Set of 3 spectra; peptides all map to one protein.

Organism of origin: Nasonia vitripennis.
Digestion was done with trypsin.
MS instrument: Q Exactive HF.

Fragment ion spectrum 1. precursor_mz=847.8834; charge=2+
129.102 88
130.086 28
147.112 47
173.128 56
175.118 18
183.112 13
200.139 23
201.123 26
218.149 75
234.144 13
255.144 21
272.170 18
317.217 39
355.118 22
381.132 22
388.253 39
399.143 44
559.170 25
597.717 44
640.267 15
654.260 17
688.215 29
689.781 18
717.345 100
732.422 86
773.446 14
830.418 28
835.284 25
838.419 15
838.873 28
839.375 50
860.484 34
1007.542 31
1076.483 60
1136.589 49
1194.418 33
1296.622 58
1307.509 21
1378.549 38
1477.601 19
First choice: C(cam)THC(cam)EFSTNGLAVAK [0.99]
Ion assignments: y1 (147.112) | y2 (218.149) | y3 (317.217) | y4 (388.253) | y8 (773.446) | y9 (860.484) | y10 (1007.542) | y11 (1136.589) | y12 (1296.622) | y13++ (717.345) | b3 (399.143) | b4 (559.170) | b5 (688.215) | b6 (835.284) | b10 (1194.418) | b10++ (597.717) | b11 (1307.509) | b11++ (654.260) | b12 (1378.549) | b12++ (689.781) | b13 (1477.601) | y1-H2O (129.102) | y1-NH3 (130.086) | y2-H2O (200.139) | y2-NH3 (201.123) | b3-H2O (381.132) | precursor-H2O++ (838.873) | precursor-NH3++ (839.375)

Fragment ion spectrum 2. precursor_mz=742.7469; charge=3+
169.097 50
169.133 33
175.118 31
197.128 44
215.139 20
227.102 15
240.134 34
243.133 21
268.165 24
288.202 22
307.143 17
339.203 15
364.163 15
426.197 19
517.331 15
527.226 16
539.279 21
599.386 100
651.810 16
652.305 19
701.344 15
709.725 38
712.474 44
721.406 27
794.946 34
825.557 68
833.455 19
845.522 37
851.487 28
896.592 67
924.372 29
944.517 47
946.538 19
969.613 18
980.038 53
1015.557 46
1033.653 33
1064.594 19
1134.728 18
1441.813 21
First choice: VPAAGELFGSYTHALLPTLLR [0.99]
Ion assignments: y1 (175.118) | y2 (288.202) | y5 (599.386) | y6 (712.474) | y7 (825.557) | y8 (896.592) | y9 (1033.653) | y9++ (517.331) | y13 (1441.813) | y13++ (721.406) | y14++ (794.946) | y15++ (851.487) | y17++ (944.517) | y18++ (980.038) | y19++ (1015.557) | y20+++ (709.725) | b2 (197.128) | b3 (268.165) | b4 (339.203) | b14++ (701.344) | a2 (169.133) | internal PA (169.097) | internal TL (215.139) | internal PAA (240.134) | internal EL (243.133) | internal PAAGE (426.197) | internal PAAGEL (539.279)

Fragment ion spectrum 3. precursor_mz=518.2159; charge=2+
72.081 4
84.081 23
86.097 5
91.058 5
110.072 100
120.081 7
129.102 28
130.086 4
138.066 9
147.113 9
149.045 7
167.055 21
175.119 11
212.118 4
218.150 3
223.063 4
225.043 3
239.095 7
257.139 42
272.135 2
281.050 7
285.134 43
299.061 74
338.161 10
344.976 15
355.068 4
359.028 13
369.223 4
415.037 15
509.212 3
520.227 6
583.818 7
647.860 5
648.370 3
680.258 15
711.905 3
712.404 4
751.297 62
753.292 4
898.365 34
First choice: HFAC(cam)AC(cam)NR [0.99]
Ion assignments: y1 (175.119) | y4 (520.227) | y5 (680.258) | y6 (751.297) | y7 (898.365) | b2 (285.134) | y2-NH3 (272.135) | b3-H2O (338.161) | a2 (257.139) | precursor-H2O++ (509.212) | H immonium (110.072) | F immonium (120.081)

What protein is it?
SET domain-containing protein (A0A7M7Q026).

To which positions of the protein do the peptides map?
VPAAGELFGSYTHALLPTLLR (245-265), HFACACNR (274-281), CTHCEFSTNGLAVAK (319-333).

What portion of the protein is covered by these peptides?
Residues covered: 44; residues in the protein: 1066; coverage: 4%.